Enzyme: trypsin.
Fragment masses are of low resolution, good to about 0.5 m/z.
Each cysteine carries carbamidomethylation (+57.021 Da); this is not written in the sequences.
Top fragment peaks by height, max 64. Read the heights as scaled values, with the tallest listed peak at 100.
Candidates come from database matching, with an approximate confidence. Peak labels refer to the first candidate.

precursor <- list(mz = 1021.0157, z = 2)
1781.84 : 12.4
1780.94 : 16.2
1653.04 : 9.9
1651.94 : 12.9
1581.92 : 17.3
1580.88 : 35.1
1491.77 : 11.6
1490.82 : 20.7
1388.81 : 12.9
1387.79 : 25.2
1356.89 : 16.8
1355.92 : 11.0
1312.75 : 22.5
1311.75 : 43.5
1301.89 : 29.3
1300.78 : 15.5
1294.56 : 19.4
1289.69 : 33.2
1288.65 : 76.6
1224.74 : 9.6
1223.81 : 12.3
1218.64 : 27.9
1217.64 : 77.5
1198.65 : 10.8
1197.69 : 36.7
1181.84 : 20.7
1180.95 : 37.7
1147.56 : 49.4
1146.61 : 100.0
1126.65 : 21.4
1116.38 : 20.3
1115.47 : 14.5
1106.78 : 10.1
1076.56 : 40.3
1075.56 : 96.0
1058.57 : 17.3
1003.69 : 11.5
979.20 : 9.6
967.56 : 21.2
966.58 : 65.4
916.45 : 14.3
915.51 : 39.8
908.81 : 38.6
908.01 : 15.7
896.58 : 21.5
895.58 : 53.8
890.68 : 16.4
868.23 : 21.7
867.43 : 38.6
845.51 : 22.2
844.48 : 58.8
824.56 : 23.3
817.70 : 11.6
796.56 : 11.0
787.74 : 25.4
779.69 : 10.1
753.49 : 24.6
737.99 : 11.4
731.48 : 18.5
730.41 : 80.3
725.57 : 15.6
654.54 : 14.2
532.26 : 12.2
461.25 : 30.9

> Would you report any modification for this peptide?
Modifications to report: none.

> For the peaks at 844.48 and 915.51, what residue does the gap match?
The step is 71.03; alanine (A) has residue mass 71.04 and matches it.

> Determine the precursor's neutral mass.
2040.017 Da. Working: subtract the proton mass 1.00728 from the m/z, then multiply by 2.

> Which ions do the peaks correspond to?
ion	m/z
y4	461.25
y5	532.26
b6	654.54
a7	725.57
y7	730.41
y7 M+1	731.48
b7	753.49
a8	796.56
b8	824.56
y8	844.48
y8 M+1	845.51
b9	895.58
b9 M+1	896.58
y9	915.51
y9 M+1	916.45
b10	966.58
b10 M+1	967.56
y10-NH3	1058.57
y10	1075.56
y10 M+1	1076.56
b11	1126.65
y11	1146.61
y11 M+1	1147.56
b12	1197.69
b12 M+1	1198.65
y12	1217.64
y12 M+1	1218.64
y13	1288.65
y13 M+1	1289.69
b13	1311.75
b13 M+1	1312.75
y14	1387.79
y14 M+1	1388.81
b16	1580.88
b16 M+1	1581.92
b17	1651.94
b17 M+1	1653.04
b18	1780.94
b18 M+1	1781.84

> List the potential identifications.
LQVAELVAAACANPTAAENK (confidence 99%)

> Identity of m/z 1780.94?
The ion b18 accounts for m/z 1780.94: the first 18 residues (LQVAELVAAACANPTAAE), charge 1+.